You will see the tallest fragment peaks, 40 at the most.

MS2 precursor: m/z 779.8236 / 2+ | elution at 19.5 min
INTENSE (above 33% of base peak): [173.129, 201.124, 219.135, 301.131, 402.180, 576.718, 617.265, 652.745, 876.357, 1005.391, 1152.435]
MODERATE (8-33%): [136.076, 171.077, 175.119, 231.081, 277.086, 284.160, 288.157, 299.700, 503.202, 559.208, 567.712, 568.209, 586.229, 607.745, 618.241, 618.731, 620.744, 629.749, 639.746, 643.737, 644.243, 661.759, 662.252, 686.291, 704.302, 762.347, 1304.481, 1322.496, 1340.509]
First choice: YHTSQSGDEM(ox)TSLS, confident
Chemical formula: C62H95N17O28S
Theoretical neutral mass: 1557.6253 Da
Share of listed intensity explained: 70%
Bond coverage: 8 of 13
Source protein: Heat shock protein HSP 90-beta (HSP90AB1, P08238)
Location: 457-470
Taxon: Homo sapiens
Peptide ends: one end was not made by the enzyme
Stretches of unproven order: Y1-H2, S4-Q5, G7-D8, T11-S12, L13-S14
Fragment matches: {"b2+": 301.131, "b9+": 1005.391, "y2-H2O+": 201.124, "b8+": 876.357, "y2+": 219.135, "b5+": 617.265, "b10+": 1152.435, "b10++": 576.718, "b3+": 402.180, "b12-H2O+": 1322.496, "b9++": 503.202, "b12-H2O++": 661.759, "b11-H2O++": 618.241, "EM(ox) internal": 277.086, "b6-H2O+": 686.291, "b6+": 704.302, "b10-NH3++": 568.209, "b10-H2O++": 567.712, "b11-NH3++": 618.731, "b12-NH3++": 662.252, "y3-H2O+": 288.157, "b12+": 1340.509, "imm(Y)": 136.076}

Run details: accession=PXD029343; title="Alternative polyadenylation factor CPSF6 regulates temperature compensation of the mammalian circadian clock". Sample source (organism): Homo sapiens. Sample details: strain: U-2 OS; material: cells. Protease used: trypsin. The peptide ions were fragmented by HCD; the mass spectrometer was Q Exactive HF.